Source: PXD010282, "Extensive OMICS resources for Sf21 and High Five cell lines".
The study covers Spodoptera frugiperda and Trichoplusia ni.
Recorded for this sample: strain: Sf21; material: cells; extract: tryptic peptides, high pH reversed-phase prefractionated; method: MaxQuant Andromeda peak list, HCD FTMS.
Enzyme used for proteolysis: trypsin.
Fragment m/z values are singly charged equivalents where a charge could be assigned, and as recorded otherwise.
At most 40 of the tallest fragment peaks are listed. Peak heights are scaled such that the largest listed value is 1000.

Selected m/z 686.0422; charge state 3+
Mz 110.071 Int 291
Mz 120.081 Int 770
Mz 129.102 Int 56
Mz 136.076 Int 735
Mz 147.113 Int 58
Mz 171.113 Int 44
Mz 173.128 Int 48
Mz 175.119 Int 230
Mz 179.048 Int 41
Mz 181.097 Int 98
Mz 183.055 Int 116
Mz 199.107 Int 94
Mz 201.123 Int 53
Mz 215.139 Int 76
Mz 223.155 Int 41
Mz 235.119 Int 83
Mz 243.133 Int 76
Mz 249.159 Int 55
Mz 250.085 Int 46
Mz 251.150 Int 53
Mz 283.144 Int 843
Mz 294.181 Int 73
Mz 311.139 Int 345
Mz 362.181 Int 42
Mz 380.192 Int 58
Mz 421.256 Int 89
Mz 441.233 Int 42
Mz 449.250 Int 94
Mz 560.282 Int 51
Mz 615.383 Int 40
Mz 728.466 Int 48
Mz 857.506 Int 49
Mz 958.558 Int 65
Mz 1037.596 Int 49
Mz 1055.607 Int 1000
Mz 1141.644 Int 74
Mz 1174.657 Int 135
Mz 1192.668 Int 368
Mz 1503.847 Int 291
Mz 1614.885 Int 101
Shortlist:
1) FYLEPTIHPTEILVIDR 0.99
Molecular formula: C97H150N22O27
Intensity explained: 88%
Bonds covered: 9 of 16
Peaks accounted for: 110.07: immonium H; 120.08: immonium F; 136.08: immonium Y; 171.11: internal-PT-CO; 175.12: y1; 181.10: internal-PT-H2O; 199.11: internal-PT; 215.14: internal-TI; 223.16: internal-IH-CO; 235.12: internal-HP; 243.13: internal-LE; 251.15: internal-IH; 283.14: a2; 311.14: b2; 441.23: internal-LEPT; 449.25: internal-PTIH; 615.38: y5; 728.47: y6; 857.51: y7; 958.56: y8; 1037.60: y9-H2O; 1055.61: y9; 1174.66: y10-H2O; 1192.67: y10; 1503.85: y13; 1614.89: y14-H2O